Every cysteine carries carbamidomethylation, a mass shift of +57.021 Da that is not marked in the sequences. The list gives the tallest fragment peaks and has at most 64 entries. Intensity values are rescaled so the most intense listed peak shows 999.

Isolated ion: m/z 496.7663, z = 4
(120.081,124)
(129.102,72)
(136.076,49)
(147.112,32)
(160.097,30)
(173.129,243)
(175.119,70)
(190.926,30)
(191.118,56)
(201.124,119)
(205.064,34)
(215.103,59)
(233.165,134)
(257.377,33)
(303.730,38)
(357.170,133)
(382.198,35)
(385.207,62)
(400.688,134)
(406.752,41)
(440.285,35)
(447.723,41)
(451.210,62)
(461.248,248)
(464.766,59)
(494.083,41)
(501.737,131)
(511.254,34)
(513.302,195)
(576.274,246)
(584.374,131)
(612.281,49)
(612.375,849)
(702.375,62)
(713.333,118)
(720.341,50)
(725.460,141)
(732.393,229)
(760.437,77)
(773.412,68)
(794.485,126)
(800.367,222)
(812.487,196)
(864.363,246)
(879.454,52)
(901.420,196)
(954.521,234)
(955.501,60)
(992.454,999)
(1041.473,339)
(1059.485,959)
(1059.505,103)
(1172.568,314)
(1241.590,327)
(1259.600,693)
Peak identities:
- 173.129: internal IS-CO
- 175.119: y1
- 201.124: internal IS
- 357.170: y6^2
- 385.207: internal VEVG
- 400.688: y7^2
- 406.752: b8^2
- 451.210: y8^2
- 461.248: y4
- 501.737: y9^2
- 513.302: b5
- 576.274: y5
- 584.374: a6
- 612.375: b6
- 713.333: y6
- 725.460: b7
- 794.485: b8-H2O
- 800.367: y7
- 812.487: b8
- 901.420: y8
- 1041.473: y10-H2O
- 1059.485: y10
- 1172.568: y11
- 1241.590: y12-H2O
- 1259.600: y12
Leading candidate: KVEVGVISLGTTSHDGTQR (prob. 99%)
Mods: none; Matched intensity: 67%; Cleavages seen: 12 of 18; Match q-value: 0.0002; Observed mass: 1983.036 Da

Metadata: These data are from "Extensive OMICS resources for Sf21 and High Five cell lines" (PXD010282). The study covers Spodoptera frugiperda and Trichoplusia ni. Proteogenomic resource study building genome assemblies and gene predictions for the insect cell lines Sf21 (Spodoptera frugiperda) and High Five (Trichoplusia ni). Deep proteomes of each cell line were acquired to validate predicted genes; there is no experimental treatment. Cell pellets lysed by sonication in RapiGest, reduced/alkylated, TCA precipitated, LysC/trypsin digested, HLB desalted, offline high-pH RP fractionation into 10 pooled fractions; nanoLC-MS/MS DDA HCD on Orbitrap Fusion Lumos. Sample conditions: strain: High Five; material: cells; extract: tryptic peptides, high pH reversed-phase prefractionated; method: MaxQuant Andromeda peak list, HCD FTMS. Proteolysis was carried out with trypsin. The peak lists were processed by MaxQuant, which moves fragments of known charge to their 1+ m/z.